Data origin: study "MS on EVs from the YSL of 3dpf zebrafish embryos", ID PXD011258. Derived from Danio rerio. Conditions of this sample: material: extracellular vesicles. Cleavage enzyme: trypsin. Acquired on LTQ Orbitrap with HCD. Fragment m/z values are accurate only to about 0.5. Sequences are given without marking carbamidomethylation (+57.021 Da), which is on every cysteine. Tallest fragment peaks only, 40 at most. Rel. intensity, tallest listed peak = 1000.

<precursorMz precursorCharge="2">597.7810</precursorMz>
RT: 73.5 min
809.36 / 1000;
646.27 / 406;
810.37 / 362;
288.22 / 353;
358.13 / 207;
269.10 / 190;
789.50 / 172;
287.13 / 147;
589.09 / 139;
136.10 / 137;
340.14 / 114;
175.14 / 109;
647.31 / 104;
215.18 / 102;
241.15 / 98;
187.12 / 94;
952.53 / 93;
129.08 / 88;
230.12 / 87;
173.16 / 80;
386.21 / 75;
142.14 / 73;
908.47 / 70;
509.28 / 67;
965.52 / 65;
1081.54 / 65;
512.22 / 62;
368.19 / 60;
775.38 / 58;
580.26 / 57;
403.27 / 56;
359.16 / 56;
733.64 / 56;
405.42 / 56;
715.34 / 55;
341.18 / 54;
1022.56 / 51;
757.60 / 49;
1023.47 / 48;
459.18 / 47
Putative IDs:
1. GDGGVYGWDLR [0.99]
PTMs: none
Formula: C53H75N15O17
Precursor error: +0.8 ppm
Bonds covered: 8 of 10
Protein's organism: Danio rerio
Observed mass: 1193.547 Da
Residues whose order the peaks leave open: G1-D2, G7-W8
Marked peaks:
ion	m/z
imm Y	136.10
b2	173.16
y1	175.14
b3	230.12
b4-H2O	269.10
b4	287.13
y2	288.22
a5	358.13
b5-H2O	368.19
y3	403.27
y6 2+	405.42
precursor-H2O 2+	589.09
y5	646.27
y5 isotope	647.31
y6	809.36
y6 isotope	810.37
y7	908.47
y8	965.52
y9	1022.56